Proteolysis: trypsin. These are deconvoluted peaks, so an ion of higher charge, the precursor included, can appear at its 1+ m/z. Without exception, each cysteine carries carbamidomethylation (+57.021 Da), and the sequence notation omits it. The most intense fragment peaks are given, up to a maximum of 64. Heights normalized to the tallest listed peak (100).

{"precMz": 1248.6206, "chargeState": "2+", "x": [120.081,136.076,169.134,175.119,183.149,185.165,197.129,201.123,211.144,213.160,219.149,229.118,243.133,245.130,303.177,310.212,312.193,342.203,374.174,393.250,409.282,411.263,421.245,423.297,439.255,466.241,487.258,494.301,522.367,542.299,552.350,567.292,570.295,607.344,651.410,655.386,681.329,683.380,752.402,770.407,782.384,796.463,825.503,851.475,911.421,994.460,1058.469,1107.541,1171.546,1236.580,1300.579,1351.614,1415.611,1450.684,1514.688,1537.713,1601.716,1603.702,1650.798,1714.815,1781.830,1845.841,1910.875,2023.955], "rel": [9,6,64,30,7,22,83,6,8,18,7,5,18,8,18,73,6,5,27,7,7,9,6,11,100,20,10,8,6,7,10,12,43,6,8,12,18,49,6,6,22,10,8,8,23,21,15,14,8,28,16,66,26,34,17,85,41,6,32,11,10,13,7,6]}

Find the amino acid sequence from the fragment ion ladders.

Neutral precursor mass: 2495.227 Da, from m/z 1248.6206 at charge 2+.

The y series is read from the C-terminus and starts from water plus a proton (19.018):
y1 175.119: +156.101 = R
y2 303.177: +128.058 = Q
y3 466.241: +163.064 = Y
y4 567.292: +101.051 = T
y5 681.329: +114.037 = N
y6 782.384: +101.055 = T
y7 911.421: +129.037 = E
y8 1058.469: +147.048 = M(+15.99)
y9 1171.546: +113.077 = L/I
y10 1300.579: +129.033 = E
y11 1415.611: +115.032 = D
y12 1514.688: +99.077 = V
y13 1601.716: +87.028 = S
y14 1714.815: +113.099 = L/I
y15 1845.841: +131.026 = M
The gap from the last y ion to the whole peptide (MH+) is 650.39, which corresponds to a gap, left open

The b series goes from the N-terminus, and its starting value is a proton (1.007):
b2 213.160: +212.153 = perhaps L/I + V (order unknown)
b3 310.212: +97.052 = P
b4 409.282: +99.070 = V
b5 522.367: +113.085 = L/I
b6 651.410: +129.043 = E

These steps get as far as [gap 212.153]PVLEMLSVDELM(ox)ETNTYQR, leaving the gaps open. Any L could be I.

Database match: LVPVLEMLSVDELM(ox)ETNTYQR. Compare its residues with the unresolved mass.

- LV: calculated 212.152, observed 212.153
Total: 2495.229 Da calculated, 2495.227 Da from the precursor.

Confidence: 99%
Fragment ions: 136.08 = immonium Y | 175.12 = y1+ | 185.17 = a2+ | 213.16 = b2+ | 303.18 = y2+ | 310.21 = b3+ | 342.20 = int. VLE | 374.17 = int. LEM | 409.28 = b4+ | 439.26 = int. PVLE | 466.24 = y3+ | 487.26 = int. LEML | 522.37 = b5+ | 567.29 = y4+ | 570.30 = int. PVLEM | 651.41 = b6+ | 681.33 = y5+ | 683.38 = int. PVLEML | 782.38 = y6+ | 911.42 = y7+ | 994.46 = y8-CH4SO+ | 1058.47 = y8+ | 1107.54 = y9-CH4SO+ | 1171.55 = y9+ | 1236.58 = y10-CH4SO+ | 1300.58 = y10+ | 1351.61 = y11-CH4SO+ | 1415.61 = y11+ | 1450.68 = y12-CH4SO+ | 1514.69 = y12+ | 1537.71 = y13-CH4SO+ | 1601.72 = y13+ | 1650.80 = y14-CH4SO+ | 1714.82 = y14+ | 1845.84 = y15+ | 1910.88 = y16-CH4SO+